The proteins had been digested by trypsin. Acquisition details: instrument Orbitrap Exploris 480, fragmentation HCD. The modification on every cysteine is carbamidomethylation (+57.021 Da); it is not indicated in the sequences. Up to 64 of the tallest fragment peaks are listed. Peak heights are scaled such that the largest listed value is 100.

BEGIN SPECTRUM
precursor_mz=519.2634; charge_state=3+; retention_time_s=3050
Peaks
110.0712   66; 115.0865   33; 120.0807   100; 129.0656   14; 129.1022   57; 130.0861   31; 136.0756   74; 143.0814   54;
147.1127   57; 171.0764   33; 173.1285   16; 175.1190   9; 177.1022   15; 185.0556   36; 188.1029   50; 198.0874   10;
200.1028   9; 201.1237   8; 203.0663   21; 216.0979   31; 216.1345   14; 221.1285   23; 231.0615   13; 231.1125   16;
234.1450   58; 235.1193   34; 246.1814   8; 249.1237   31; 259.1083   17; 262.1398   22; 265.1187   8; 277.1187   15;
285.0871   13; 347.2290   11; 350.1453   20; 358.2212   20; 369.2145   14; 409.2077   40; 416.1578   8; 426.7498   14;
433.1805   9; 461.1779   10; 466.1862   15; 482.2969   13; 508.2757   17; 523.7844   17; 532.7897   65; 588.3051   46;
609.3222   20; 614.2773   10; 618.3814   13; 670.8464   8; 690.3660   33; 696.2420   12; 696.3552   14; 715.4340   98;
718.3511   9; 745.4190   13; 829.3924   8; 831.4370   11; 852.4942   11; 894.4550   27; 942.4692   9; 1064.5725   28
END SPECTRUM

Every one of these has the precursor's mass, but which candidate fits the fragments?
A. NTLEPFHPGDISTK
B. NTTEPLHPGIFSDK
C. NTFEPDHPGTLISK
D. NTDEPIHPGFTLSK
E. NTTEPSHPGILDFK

C

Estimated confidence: 99%
Peak labels: y_1 at 147.1127 | y_2 at 234.1450 | y_3 at 347.2290 | y_6 at 618.3814 | y_7 at 715.4340 | y_7^2 at 358.2212 | y_8 at 852.4942 | y_8^2 at 426.7498 | y_10 at 1064.5725 | y_10^2 at 532.7897 | y_12^2 at 670.8464 | b_2 at 216.0979 | y_1-H2O at 129.1022 | y_1-NH3 at 130.0861 | y_2-H2O at 216.1345 | y_10-H2O^2 at 523.7844 | y_11-H2O^2 at 588.3051 | b_2-H2O at 198.0874 | a_2 at 188.1029 | internal IS-CO at 173.1285 | internal IS at 201.1237 | internal TF-CO at 221.1285 | internal TF-H2O at 231.1125 | internal HP at 235.1193 | internal TF at 249.1237 | internal FE-H2O at 259.1083 | internal FE at 277.1187 | internal PDH at 350.1453 | internal PGTL at 369.2145 | internal PGTLI at 482.2969 | imm H at 110.0712 | imm F at 120.0807
Looks chimeric with: DDPHACYSTVFDK (3+, m/z 518.89): b_2 at 231.0615 | y_2 at 262.1398 | y_3 at 409.2077 | y_4 at 508.2757 | y_5 at 609.3222 | b_6 at 696.2420 | y_6 at 696.3552